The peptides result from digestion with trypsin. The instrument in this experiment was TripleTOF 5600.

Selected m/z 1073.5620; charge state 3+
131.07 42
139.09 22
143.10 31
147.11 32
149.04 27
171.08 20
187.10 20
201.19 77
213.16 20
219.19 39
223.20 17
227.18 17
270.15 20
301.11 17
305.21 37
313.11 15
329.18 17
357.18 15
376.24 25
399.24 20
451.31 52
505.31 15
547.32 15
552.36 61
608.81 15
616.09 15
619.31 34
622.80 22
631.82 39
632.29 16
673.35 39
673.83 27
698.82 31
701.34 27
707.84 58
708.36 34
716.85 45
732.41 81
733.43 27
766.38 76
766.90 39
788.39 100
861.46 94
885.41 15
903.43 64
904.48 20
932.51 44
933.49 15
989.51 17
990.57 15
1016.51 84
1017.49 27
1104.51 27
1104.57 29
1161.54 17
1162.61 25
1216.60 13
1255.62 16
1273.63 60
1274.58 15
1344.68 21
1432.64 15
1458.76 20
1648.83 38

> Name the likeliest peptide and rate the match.
1) (+304.21)-AQDIEAGDGTTSVVIIAGSLLDSC(+45.99)TK(+304.21) (99%)

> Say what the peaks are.
552.36 → y2
788.39 → y4
903.43 → y5
1016.51 → y6
608.81 → y8^2
1273.63 → y9
1344.68 → y10
732.41 → b4
861.46 → b5
932.51 → b6
989.51 → b7
1104.57 → b8
1648.83 → b14
885.41 → y5-H2O
1255.62 → y9-H2O
301.11 → int. AGDG
329.18 → int. IAGS
305.21 → tag ion

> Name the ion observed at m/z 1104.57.
Ion b8 is the peak at m/z 1104.57: the first 8 residues (AQDIEAGD), charge 1+.